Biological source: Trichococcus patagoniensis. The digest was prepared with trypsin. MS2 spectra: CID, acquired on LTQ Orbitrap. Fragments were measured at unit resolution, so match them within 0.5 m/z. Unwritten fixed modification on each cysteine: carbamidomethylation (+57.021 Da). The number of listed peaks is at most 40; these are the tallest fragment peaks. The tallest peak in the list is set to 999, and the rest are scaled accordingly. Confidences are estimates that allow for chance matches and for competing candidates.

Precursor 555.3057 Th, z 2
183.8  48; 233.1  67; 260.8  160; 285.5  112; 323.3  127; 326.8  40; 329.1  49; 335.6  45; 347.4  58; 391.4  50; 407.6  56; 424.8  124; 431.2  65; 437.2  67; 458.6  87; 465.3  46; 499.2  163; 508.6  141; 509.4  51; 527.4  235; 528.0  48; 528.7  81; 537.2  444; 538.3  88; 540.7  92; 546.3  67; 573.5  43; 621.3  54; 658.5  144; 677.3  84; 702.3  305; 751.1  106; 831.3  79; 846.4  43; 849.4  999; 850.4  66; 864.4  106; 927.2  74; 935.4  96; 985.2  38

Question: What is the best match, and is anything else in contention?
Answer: LFFEDLVAR (confidence 99%)

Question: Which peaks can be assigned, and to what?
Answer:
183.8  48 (none); 233.1  67 (a2); 260.8  160 (none); 285.5  112 (none); 323.3  127 (none); 326.8  40 (none); 329.1  49 (none); 335.6  45 (none); 347.4  58 (none); 391.4  50 (none); 407.6  56 (none); 424.8  124 (none); 431.2  65 (none); 437.2  67 (none); 458.6  87 (none); 465.3  46 (none); 499.2  163 (y8++); 508.6  141 (none); 509.4  51 (none); 527.4  235 (none); 528.0  48 (none); 528.7  81 (none); 537.2  444 (b4); 538.3  88 (b4 iso1); 540.7  92 (none); 546.3  67 (prec-H2O++); 573.5  43 (none); 621.3  54 (none); 658.5  144 (none); 677.3  84 (none); 702.3  305 (y6); 751.1  106 (none); 831.3  79 (y7-H2O); 846.4  43 (b7-H2O); 849.4  999 (y7); 850.4  66 (y7 iso1); 864.4  106 (b7); 927.2  74 (none); 935.4  96 (b8); 985.2  38 (none)

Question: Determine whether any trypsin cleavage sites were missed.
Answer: Count: 0.

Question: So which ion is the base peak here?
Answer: Assignment for m/z 849.4: y7, i.e. the last 7 residues (FEDLVAR), charge 1+.

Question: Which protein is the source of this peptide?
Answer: Putative glutamine amidotransferase (C8U37_1125, A0A2T5IIT3), residues 230 to 238.

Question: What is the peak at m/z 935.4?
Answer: m/z 935.4 is labelled b8, which refers to the first 8 residues (LFFEDLVA), charge 1+.